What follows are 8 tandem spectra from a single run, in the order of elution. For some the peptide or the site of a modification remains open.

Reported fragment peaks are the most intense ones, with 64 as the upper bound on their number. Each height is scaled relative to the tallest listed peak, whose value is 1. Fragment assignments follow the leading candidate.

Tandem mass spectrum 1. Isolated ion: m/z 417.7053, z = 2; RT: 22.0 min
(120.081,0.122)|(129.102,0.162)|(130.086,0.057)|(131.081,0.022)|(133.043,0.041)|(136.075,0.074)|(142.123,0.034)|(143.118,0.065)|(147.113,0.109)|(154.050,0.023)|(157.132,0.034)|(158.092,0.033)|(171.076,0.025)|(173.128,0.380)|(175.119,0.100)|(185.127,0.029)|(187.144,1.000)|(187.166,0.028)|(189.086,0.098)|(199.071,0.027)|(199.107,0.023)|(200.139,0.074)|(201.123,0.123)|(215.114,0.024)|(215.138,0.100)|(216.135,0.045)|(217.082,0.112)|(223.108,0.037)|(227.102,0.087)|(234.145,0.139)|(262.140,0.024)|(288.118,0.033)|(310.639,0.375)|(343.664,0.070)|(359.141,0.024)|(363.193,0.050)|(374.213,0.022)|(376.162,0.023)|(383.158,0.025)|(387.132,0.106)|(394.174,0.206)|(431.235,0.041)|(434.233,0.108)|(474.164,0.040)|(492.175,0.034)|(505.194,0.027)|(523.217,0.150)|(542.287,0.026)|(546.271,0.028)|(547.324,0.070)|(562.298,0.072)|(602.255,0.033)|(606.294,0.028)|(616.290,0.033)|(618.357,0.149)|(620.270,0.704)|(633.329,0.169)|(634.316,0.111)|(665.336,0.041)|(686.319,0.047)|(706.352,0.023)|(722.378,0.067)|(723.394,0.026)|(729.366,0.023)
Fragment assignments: y1-H2O at 129.102; y1-NH3 at 130.086; imm(C(cam)) at 133.043; y1 at 147.113; a2 at 187.144; PE-CO internal at 199.107; b2 at 215.138; y2-H2O at 216.135; PE internal at 227.102; y2 at 234.145; y5^2 at 310.639; y3-H2O at 376.162; PEC[+57.0215] internal at 387.132; y3 at 394.174; PEC[+57.0215]S internal at 474.164; y4 at 523.217; y5-H2O at 602.255; y5 at 620.270
Likeliest peptide: TLPEC[+57.0215]SK, highly likely
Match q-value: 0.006
Taxon: Homo sapiens
Precursor neutral mass: 833.396 Da

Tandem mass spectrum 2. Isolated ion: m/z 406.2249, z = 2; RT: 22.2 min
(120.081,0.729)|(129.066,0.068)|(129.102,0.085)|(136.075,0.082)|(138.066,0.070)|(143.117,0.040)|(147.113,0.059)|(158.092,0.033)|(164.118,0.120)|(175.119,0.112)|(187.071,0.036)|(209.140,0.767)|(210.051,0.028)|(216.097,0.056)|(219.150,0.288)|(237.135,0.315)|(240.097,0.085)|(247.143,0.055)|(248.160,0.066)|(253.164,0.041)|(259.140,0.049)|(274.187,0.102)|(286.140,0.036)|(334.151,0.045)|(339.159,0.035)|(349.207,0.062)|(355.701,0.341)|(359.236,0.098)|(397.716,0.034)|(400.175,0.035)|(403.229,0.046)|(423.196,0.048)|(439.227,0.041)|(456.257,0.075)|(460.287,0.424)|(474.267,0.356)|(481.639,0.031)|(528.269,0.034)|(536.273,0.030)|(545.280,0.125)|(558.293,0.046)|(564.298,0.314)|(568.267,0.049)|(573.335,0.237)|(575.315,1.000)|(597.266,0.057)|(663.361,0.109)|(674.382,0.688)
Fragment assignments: -
Likeliest peptide: not identified
Precursor neutral mass: 810.435 Da

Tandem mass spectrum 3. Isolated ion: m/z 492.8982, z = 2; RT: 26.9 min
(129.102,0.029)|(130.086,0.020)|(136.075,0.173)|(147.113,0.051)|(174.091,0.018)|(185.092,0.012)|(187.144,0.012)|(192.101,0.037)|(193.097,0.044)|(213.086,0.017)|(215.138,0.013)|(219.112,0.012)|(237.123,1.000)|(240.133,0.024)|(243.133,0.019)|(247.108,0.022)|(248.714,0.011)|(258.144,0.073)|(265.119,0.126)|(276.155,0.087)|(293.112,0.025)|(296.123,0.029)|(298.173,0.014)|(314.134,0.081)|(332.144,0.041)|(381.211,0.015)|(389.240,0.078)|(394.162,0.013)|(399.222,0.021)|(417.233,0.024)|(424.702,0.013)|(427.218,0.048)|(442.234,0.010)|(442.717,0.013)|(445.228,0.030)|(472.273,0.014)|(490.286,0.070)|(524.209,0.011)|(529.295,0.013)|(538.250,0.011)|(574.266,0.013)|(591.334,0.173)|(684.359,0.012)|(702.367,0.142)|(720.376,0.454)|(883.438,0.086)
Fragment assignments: -
Likeliest peptide: no reliable match
Precursor neutral mass: 983.782 Da
Some peaks fit a peptide that may have been co-isolated: TYETTLEK, 2+, precursor 492.75. Ions: y1 at 147.113; b2 at 265.119; y2 at 276.155; y3 at 389.240; b3 at 394.162; y4 at 490.286; y5 at 591.334; y6 at 720.376; y7 at 883.438

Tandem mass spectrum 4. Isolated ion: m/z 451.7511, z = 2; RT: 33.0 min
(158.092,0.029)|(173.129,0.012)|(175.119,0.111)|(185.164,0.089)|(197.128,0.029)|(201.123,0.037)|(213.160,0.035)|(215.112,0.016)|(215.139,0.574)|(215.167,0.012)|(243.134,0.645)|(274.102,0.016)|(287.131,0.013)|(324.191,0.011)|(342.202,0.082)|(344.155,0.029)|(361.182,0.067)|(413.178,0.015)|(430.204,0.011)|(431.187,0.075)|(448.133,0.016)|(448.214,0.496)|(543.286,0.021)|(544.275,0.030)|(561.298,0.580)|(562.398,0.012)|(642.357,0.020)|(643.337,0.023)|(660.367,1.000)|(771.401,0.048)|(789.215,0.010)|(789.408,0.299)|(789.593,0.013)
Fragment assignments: y1-NH3 at 158.092; VT-CO internal at 173.129; y1 at 175.119; VT internal at 201.123; a2 at 215.139; b2 at 243.134; b3-H2O at 324.191; b3 at 342.202; y5-H2O at 543.286; y5-NH3 at 544.275; y5 at 561.298; y6-H2O at 642.357; y6-NH3 at 643.337; y6 at 660.367; y7-H2O at 771.401; y7 at 789.408
Likeliest peptide: IEVEGVTR, highly likely
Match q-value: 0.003
Taxon: Homo sapiens
Precursor neutral mass: 901.488 Da

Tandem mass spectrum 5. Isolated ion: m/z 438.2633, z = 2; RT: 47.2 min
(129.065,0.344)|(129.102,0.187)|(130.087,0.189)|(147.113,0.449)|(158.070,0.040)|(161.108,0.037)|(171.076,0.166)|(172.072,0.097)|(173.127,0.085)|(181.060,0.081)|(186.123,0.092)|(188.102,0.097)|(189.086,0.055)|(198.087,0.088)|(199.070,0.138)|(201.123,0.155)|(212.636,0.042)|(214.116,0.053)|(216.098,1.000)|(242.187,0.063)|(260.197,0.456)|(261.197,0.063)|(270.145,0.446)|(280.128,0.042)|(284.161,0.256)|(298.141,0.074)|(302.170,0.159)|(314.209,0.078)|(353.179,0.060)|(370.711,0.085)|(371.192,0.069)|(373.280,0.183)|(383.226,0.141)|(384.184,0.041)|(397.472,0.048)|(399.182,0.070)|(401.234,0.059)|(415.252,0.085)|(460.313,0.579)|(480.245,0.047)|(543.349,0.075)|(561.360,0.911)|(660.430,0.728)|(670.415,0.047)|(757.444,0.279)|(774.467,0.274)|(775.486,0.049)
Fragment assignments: -
Likeliest peptide: unknown
Precursor neutral mass: 874.512 Da

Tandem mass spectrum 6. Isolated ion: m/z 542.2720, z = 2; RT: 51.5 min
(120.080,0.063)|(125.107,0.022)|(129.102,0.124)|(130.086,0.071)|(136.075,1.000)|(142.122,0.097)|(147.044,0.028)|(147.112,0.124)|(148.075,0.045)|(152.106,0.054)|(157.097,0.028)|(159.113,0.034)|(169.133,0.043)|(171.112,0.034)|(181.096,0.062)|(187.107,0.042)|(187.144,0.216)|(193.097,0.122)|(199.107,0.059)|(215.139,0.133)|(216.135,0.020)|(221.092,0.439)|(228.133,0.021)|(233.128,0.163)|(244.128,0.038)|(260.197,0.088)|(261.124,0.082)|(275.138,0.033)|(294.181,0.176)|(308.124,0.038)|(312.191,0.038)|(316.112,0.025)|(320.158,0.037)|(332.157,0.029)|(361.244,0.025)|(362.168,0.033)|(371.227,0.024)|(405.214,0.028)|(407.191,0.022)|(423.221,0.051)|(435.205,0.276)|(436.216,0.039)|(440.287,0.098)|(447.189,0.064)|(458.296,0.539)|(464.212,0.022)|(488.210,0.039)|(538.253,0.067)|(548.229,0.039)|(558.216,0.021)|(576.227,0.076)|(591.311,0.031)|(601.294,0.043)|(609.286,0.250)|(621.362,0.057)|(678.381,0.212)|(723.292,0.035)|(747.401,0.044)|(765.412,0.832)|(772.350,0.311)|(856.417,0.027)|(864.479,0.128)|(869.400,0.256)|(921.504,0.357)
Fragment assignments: imm(F) at 120.080; y1-H2O at 129.102; y1-NH3 at 130.086; imm(Y) at 136.075; y1 at 147.112; a2 at 187.144; b2 at 215.139; y2 at 294.181; b3 at 312.191; ADE internal at 316.112; PYA internal at 332.157; TPY internal at 362.168; y3-H2O at 405.214; y3 at 423.221; y7^2 at 435.205; PYAD internal at 447.189; y4 at 538.253; PYADE internal at 576.227; y5 at 609.286; PYADEF internal at 723.292; y6 at 772.350; y7 at 869.400
Likeliest peptide: LTPYADEFK, almost certain
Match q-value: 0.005
Taxon: Homo sapiens
Precursor neutral mass: 1082.529 Da
Looks chimeric with: YGVSGYPTLK, 2+, precursor 542.79. Ions: b2 at 221.092; y2 at 260.197; b3 at 320.158; y3 at 361.244; b4 at 407.191; y4 at 458.296; b5 at 464.212; y5 at 621.362; y6 at 678.381; y7 at 765.412; y8 at 864.479; y9 at 921.504

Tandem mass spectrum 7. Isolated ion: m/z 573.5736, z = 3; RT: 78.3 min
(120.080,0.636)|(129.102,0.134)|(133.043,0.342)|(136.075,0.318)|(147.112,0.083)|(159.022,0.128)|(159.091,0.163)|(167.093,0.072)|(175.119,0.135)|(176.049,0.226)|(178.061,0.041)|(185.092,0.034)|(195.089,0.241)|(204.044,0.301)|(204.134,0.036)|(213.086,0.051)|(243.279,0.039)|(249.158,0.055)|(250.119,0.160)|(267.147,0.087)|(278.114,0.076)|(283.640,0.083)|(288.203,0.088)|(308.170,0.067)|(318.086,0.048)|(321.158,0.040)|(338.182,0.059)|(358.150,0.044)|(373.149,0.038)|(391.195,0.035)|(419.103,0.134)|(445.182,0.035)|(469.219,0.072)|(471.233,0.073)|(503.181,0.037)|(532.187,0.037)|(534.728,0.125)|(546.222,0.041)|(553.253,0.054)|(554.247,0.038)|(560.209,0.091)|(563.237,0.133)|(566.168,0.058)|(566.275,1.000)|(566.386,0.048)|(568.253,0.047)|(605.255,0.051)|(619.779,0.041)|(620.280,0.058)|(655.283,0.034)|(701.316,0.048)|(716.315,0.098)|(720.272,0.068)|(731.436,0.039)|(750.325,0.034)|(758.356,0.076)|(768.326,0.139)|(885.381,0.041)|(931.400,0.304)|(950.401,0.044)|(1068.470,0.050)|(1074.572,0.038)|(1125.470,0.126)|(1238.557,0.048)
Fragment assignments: -
Likeliest peptide: no confident match
Precursor neutral mass: 1717.699 Da

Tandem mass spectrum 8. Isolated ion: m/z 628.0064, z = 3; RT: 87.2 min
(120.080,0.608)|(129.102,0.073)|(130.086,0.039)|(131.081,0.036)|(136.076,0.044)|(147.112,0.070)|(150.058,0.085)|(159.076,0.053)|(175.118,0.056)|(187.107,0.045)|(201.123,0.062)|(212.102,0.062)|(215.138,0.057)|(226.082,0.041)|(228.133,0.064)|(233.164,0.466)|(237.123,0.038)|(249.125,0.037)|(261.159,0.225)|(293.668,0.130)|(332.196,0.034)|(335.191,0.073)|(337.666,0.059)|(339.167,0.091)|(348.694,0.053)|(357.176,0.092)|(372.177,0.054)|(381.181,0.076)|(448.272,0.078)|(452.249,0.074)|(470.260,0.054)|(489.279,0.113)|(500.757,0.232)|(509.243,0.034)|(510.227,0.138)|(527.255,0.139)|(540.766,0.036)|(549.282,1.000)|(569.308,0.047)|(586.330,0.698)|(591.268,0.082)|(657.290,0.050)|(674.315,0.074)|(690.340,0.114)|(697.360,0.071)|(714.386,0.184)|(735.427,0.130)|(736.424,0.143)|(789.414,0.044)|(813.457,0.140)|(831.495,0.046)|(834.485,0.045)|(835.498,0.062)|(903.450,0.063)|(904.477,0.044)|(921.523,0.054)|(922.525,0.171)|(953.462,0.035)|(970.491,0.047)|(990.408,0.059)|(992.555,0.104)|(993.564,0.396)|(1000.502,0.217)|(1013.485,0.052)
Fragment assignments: imm(F) at 120.080; y1-H2O at 129.102; y1-NH3 at 130.086; y2^2 at 131.081; imm(Y) at 136.076; y1 at 147.112; y2 at 261.159; b8^2 at 500.757; b5 at 690.340; b7 at 903.450; b8 at 1000.502
Likeliest peptide: [-17.0265]-QMKRYNVPFLTFINK, less likely
Precursor neutral mass: 1880.997 Da
Looks chimeric with: FLASVSTVLTSK, 2+, precursor 626.86. Ions: b3 at 332.196; y3 at 335.191; y7 at 735.427; y9 at 921.523; y10 at 992.555

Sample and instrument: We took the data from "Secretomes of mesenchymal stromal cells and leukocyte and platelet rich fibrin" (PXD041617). The sample derives from Homo sapiens. Conditions of this sample: material: L-PRF conditioned medium; extract: conditioned medium, 3 kDa ultrafiltration. The protease used was trypsin. How were the spectra acquired? On LTQ Orbitrap Elite, using HCD.